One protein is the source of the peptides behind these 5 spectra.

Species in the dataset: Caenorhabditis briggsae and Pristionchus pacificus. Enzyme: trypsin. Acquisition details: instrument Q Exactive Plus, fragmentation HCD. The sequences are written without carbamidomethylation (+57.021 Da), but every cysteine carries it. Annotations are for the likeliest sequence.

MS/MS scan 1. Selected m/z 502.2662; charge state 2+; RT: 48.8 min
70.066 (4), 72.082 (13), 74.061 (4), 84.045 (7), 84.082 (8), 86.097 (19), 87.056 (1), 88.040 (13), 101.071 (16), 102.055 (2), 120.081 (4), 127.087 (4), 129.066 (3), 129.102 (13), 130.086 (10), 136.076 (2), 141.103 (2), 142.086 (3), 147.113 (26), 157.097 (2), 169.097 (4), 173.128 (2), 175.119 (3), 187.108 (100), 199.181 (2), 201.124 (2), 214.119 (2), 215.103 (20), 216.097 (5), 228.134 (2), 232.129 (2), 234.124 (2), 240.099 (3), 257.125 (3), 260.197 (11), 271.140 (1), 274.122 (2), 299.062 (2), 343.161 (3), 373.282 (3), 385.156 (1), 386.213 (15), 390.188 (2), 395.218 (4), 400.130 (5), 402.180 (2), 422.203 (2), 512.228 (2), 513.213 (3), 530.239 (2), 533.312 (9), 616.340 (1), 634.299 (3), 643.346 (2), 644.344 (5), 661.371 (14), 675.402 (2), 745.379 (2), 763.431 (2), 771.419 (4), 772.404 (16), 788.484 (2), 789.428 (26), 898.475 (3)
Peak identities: 147.113 is y1; 260.197 is y2; 373.282 is y3; 533.312 is y4; 661.371 is y5; 789.428 is y6; 395.218 is y6^2+; 215.103 is b2; 343.161 is b3; 129.102 is y1-H2O; 130.086 is y1-NH3; 644.344 is y5-NH3; 772.404 is y6-NH3; 88.040 is a1; 187.108 is a2; 228.134 is VQ internal; 257.125 is QQ internal; 274.122 is CL internal; 402.180 is QCL internal; 530.239 is QQCL internal; 72.082 is imm. V; 84.045 is imm. Q-NH3; 84.082 is imm. K-NH3; 86.097 is imm. L/I; 101.071 is imm. Q
Putative IDs:
1) DVQQCLIK - 99%

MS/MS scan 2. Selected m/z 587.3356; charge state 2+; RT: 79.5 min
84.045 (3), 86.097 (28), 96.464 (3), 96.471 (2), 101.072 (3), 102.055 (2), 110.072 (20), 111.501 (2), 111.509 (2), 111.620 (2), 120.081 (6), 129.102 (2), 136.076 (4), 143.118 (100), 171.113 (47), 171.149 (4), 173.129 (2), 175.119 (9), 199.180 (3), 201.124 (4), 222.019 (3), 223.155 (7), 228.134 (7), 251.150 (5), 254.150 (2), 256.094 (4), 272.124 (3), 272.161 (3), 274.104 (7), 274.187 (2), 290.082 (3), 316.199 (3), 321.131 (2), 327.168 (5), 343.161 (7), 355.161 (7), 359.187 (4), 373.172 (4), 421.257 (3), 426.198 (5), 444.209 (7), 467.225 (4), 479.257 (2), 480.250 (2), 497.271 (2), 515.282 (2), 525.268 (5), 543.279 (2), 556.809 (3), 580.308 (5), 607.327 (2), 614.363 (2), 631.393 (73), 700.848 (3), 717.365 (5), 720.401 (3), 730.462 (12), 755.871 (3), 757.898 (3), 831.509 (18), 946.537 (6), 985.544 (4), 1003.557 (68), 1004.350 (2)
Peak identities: 175.119 is y1; 274.187 is y2; 421.257 is y3; 631.393 is y5; 316.199 is y5^2+; 730.462 is y6; 831.509 is y7; 946.537 is y8; 1003.557 is y9; 171.113 is b2; 228.134 is b3; 343.161 is b4; 444.209 is b5; 543.279 is b6; 614.363 is y5-NH3; 985.544 is y9-H2O; 426.198 is b5-H2O; 525.268 is b6-H2O; 143.118 is a2; 515.282 is a6; 173.129 is TV-CO internal; 201.124 is TV internal; 256.094 is GDT-H2O internal; 272.124 is VGD internal; 274.104 is GDT internal; 373.172 is VGDT internal; 86.097 is imm. L/I; 120.081 is imm. F
Putative IDs:
1) AVGDTVPIFVR - 99%

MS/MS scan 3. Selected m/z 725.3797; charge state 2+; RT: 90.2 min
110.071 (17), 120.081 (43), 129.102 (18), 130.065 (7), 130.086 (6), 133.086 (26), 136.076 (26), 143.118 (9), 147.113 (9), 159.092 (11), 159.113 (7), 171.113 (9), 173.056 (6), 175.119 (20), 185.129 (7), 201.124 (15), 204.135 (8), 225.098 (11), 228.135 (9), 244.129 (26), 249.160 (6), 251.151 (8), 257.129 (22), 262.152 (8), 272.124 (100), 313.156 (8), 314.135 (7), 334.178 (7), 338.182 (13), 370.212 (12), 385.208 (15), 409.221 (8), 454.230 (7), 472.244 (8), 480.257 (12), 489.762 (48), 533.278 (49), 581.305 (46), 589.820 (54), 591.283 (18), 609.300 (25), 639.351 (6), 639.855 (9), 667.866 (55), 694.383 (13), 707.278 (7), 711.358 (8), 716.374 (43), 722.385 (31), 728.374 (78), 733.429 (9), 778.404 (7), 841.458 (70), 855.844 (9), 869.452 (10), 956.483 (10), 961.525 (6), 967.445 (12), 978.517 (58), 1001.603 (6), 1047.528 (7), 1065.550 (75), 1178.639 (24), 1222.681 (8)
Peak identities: 175.119 is y1; 262.152 is y2; 409.221 is y3; 480.257 is y4; 581.305 is y5; 728.374 is y6; 841.458 is y7; 978.517 is y8; 489.762 is y8^2+; 1065.550 is y9; 533.278 is y9^2+; 1178.639 is y10; 589.820 is y10^2+; 639.351 is y11^2+; 667.866 is y12^2+; 173.056 is b2; 272.124 is b3; 385.208 is b4; 472.244 is b5; 609.300 is b6; 722.385 is b7; 869.452 is b8; 454.230 is b5-H2O; 244.129 is a3; 716.374 is prec-H2O^2+; 201.124 is LS internal; 225.098 is SH internal; 251.151 is HL internal; 338.182 is LSH internal; 110.071 is imm. H; 120.081 is imm. F
Putative IDs:
1) DGVLSHLFTAFSR - 99%

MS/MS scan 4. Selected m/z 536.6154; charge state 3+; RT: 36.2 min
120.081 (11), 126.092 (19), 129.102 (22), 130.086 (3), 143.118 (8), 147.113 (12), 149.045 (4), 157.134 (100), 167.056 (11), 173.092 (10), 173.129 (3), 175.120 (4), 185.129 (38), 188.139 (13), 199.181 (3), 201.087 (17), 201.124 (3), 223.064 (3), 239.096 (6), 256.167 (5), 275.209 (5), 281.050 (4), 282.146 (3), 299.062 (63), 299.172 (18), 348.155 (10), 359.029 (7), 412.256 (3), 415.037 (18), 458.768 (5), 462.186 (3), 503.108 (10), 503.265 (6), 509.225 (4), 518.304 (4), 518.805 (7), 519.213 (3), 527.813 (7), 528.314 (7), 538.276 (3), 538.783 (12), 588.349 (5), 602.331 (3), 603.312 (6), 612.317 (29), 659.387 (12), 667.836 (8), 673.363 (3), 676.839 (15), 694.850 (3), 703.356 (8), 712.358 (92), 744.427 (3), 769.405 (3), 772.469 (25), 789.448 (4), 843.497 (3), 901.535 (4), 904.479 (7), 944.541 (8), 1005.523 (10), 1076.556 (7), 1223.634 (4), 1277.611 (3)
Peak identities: 147.113 is y1; 275.209 is y2; 789.448 is y6; 904.479 is y7; 1005.523 is y8; 503.265 is y8^2+; 1076.556 is y9; 538.783 is y9^2+; 1223.634 is y10; 612.317 is y10^2+; 676.839 is y11^2+; 712.358 is y12^2+; 185.129 is b2; 256.167 is b3; 603.312 is b6; 129.102 is y1-H2O; 130.086 is y1-NH3; 667.836 is y11-H2O^2+; 703.356 is y12-H2O^2+; 157.134 is a2; 173.092 is AT internal; 201.087 is AE internal; 348.155 is AEF internal; 120.081 is imm. F
Putative IDs:
1) AIAEFATDEEQKKK - 99%

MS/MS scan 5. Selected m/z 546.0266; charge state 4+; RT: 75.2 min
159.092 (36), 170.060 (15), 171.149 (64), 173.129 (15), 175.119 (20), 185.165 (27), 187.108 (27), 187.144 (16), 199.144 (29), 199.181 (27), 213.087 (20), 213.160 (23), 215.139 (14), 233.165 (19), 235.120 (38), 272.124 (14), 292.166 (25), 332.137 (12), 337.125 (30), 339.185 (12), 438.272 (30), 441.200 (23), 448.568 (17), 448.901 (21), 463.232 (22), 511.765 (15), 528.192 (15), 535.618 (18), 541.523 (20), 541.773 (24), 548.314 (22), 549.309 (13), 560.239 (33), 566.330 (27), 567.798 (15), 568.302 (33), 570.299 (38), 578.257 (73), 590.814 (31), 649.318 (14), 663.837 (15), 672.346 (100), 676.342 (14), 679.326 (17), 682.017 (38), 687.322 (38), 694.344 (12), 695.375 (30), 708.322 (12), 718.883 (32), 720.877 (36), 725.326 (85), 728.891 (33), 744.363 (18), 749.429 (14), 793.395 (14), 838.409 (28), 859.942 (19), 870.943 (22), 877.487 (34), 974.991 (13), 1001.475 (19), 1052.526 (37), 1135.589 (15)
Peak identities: 438.272 is y3; 566.330 is y4; 695.375 is y5; 1052.526 is y8; 590.814 is y9^2+; 672.346 is y10^2+; 448.568 is y10^3+; 728.891 is y11^2+; 859.942 is y13^2+; 682.017 is y16^3+; 511.765 is y16^4+; 235.120 is b2; 463.232 is b4; 578.257 is b5; 725.326 is b6; 838.409 is b7; 1001.475 is b8; 687.322 is b11^2+; 549.309 is y4-NH3; 339.185 is y5-H2O^2+; 663.837 is y10-NH3^2+; 332.137 is b3-H2O; 541.523 is prec-H2O^4+; 541.773 is prec-NH3^4+; 213.087 is PD internal; 292.166 is YK internal; 441.200 is PDID internal; 448.901 is y10^3+ isotope
Putative IDs:
1) HPDIDFIYKDELEQYKK - 99%

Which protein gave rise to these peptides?
NADPH--cytochrome P450 reductase (WBGene00205847, A0A2A6BPH5, Pristionchus pacificus).

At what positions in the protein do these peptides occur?
AIAEFATDEEQKKK (384-397), AVGDTVPIFVR (493-503), HPDIDFIYKDELEQYKK (558-574), DGVLSHLFTAFSR (575-587), DVQQCLIK (627-634).

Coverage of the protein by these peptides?
The coverage comes to 63 of 665 residues, or 9%.